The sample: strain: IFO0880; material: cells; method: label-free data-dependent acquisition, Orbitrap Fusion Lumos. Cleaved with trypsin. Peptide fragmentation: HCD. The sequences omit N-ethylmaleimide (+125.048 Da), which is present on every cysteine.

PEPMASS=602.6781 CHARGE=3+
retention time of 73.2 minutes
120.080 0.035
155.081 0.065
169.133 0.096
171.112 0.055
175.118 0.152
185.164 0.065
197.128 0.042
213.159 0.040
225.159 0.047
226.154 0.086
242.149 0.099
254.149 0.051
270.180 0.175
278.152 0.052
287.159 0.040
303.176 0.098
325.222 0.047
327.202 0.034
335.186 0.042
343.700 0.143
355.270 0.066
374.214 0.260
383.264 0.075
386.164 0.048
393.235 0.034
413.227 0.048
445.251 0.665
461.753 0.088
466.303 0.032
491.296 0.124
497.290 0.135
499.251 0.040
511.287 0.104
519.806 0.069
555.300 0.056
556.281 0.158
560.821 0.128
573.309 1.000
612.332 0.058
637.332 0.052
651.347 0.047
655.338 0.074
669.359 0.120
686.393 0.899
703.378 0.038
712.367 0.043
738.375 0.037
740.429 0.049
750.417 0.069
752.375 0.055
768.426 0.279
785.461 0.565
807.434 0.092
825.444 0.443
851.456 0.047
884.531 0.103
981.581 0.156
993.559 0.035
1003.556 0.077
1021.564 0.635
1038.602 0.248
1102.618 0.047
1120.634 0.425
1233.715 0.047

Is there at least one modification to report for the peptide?
Nope.

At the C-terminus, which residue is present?
Arginine, symbol R.

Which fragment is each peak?
mz,ion
155.081,int(GP)
169.133,int(PV-CO)
171.112,b_2
175.118,y_1
185.164,int(VI-CO)
197.128,int(PV)
213.159,int(VI)
242.149,int(LQ)
254.149,int(VGP)
270.180,b_3
287.159,y_5++
303.176,y_2
327.202,int(GVIG)
335.186,y_6-NH3++
343.700,y_6++
355.270,a_4
374.214,y_3
383.264,b_4
393.235,y_7++
445.251,y_4
491.296,y_9++
511.287,y_10-NH3++
519.806,y_10++
556.281,y_5-NH3
560.821,y_11-NH3++
573.309,y_5
612.332,b_7
651.347,b_8-H2O
669.359,b_8
686.393,y_6
703.378,y_15-H2O++
740.429,a_9
750.417,b_9-H2O
768.426,b_9
785.461,y_7
807.434,b_10-H2O
825.444,b_10
884.531,y_8
981.581,y_9
1003.556,b_12-H2O
1021.564,b_12
1038.602,y_10
1102.618,b_13-H2O
1120.634,b_13
1233.715,b_14

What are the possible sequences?
IGVIGGDGVGPVVLQAAQR
Est. probability: 99%

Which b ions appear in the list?
b2, b3, b4, b7, b8, b9, b10, b12, b13 and b14.

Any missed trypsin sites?
None were missed.